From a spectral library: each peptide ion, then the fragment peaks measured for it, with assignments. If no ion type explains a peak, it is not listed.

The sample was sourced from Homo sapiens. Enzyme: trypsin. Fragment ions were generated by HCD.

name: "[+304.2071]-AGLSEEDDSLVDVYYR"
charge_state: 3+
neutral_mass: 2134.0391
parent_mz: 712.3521
x: [136.075, 171.113, 175.119, 217.082, 241.081, 259.092, 305.215, 321.155, 376.254, 433.274, 501.244, 518.364, 546.358, 600.312, 615.380, 633.390, 715.339, 762.432, 814.406, 891.474, 927.490, 1014.521, 1129.547, 1190.547]
y: [50, 27, 57, 27, 46, 55, 22, 25, 25, 61, 40, 27, 96, 93, 44, 74, 96, 79, 100, 26, 30, 30, 20, 34]
label: ["immonium Y", "GL internal", "y1", "SE internal", "EE-H2O internal", "EE internal", "whole tag", "y2-NH3", "b1", "b2", "y3", "a3", "b3", "y4", "b4-H2O", "b4", "y5", "b5", "y6", "b6", "y7", "y8", "y9", "b9-H2O"]
ID confidence: very strong

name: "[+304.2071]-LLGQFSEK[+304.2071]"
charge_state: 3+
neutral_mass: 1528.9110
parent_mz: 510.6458
x: [120.081, 171.113, 186.087, 189.087, 199.072, 207.113, 217.082, 217.097, 226.165, 235.108, 281.681, 305.216, 390.305, 418.300, 451.322, 503.389, 531.384, 562.353, 580.364, 588.405, 649.385, 667.396, 688.469, 716.463, 814.464]
y: [100, 2, 7, 6, 2, 5, 3, 2, 2, 3, 4, 10, 10, 45, 38, 3, 38, 6, 23, 28, 3, 30, 11, 39, 5]
label: ["immonium F", "LG internal", "GQ internal", "SE-CO internal", "SE-H2O internal", "FS-CO internal", "SE internal", "FS-H2O internal", "y1^2", "FS internal", "y2-H2O^2", "whole tag", "a1", "b1", "y1", "a2", "b2", "y2-H2O", "y2", "b3", "y3-H2O", "y3", "a4", "b4", "y4"]
ID confidence: very strong

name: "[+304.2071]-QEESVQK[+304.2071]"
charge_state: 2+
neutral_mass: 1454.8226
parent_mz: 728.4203
x: [305.215, 405.279, 433.274, 451.321, 534.322, 562.312, 579.379, 663.362, 678.446, 691.358, 750.393, 760.382, 765.478, 778.389, 849.464, 859.446, 877.458, 894.519, 977.515, 1005.515, 1023.562]
y: [41, 27, 59, 78, 18, 51, 77, 28, 39, 80, 15, 22, 60, 100, 29, 34, 70, 34, 13, 78, 50]
label: ["whole tag", "a1", "b1", "y1", "a2", "b2", "y2", "a3", "y3", "b3", "a4", "b4-H2O", "y4", "b4", "a5", "b5-H2O", "b5", "y5", "a6", "b6", "y6"]
ID confidence: very strong